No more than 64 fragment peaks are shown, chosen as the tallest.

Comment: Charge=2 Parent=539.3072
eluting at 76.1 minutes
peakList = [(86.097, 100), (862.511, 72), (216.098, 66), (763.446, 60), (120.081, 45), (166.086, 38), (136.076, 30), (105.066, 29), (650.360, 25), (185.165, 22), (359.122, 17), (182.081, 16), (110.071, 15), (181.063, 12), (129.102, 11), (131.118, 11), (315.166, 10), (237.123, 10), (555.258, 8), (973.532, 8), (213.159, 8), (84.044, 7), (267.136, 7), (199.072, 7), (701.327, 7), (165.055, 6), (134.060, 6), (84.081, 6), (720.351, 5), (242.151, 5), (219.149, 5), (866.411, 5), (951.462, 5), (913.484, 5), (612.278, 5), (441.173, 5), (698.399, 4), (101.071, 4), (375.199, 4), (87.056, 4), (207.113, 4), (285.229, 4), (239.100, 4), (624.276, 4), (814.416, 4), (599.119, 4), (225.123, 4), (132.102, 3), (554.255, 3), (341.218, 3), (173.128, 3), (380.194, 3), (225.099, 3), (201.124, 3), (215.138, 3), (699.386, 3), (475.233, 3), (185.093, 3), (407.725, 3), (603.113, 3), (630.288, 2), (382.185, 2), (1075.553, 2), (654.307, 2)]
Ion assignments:
- y1+, 166.086
- y2+, 267.136
- y5+, 650.360
- y6+, 763.446
- y7+, 862.511
- b2+, 216.098
- b3+, 315.166
- b6+, 698.399
- b2-NH3+, 199.072
- internal-VL-CO, 185.165
- internal-VL, 213.159
- internal-LT, 215.138
- internal-QVL, 341.218
- imm Q-NH3, 84.044
- imm L/I, 86.097
- imm N, 87.056
- imm Q, 101.071
- imm F, 120.081
Sequence: SQVLNRLTF
Certainty: secure, 99%
Chemical formula: C48H80N14O14
Calculated monoisotopic mass: 1076.5978 Da
Protein: DNA-directed RNA polymerase II subunit RPB2 (POLR2B, P30876)
Position in protein: 467-475
Precursor neutral mass: 1076.600 Da
Order not shown by the fragments: S1-Q2, N5-R6

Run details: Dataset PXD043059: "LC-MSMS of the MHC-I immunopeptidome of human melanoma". The sample is from Homo sapiens. Recorded for this sample: extract: MHC class I immunoprecipitated peptides. The peptides were measured without protease digestion. MS used: orbitrap.